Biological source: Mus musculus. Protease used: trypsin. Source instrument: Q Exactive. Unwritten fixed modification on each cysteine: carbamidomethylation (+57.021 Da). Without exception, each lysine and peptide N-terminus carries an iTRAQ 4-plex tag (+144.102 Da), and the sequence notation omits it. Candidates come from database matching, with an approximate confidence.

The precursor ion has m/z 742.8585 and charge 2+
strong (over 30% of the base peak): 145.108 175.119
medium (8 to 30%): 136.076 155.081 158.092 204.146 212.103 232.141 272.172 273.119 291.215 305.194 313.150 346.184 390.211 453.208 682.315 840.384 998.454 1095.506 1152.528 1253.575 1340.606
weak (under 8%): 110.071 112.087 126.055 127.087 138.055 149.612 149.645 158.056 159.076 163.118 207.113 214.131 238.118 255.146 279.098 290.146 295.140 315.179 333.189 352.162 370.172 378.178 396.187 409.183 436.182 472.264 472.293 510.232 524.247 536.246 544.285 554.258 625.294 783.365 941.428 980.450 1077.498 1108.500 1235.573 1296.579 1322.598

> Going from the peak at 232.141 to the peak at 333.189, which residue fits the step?
A gap of 101.048 fits threonine (T), residue mass 101.048.

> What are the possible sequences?
STGPGTGTGTAYDR
Est. probability: 0.99

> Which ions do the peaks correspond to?
175.119 (y1), 290.146 (y2), 453.208 (y3), 524.247 (y4), 625.294 (y5), 682.315 (y6), 783.365 (y7), 840.384 (y8), 941.428 (y9), 998.454 (y10), 1095.506 (y11), 1152.528 (y12), 1253.575 (y13), 232.141 (b1), 333.189 (b2), 390.211 (b3), 544.285 (b5), 158.092 (y1-17), 273.119 (y2-17), 436.182 (y3-17), 980.450 (y10-18), 1077.498 (y11-18), 1235.573 (y13-18), 315.179 (b2-18), 204.146 (a1), 305.194 (a2), 127.087 (internal GP-28), 155.081 (internal GP), 159.076 (internal TG), 212.103 (internal GPG), 279.098 (internal YD), 313.150 (internal TGPG), 112.087 (Imm-R-17), 136.076 (Imm-Y), 145.108 (whole tag)

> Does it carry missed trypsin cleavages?
No site was missed.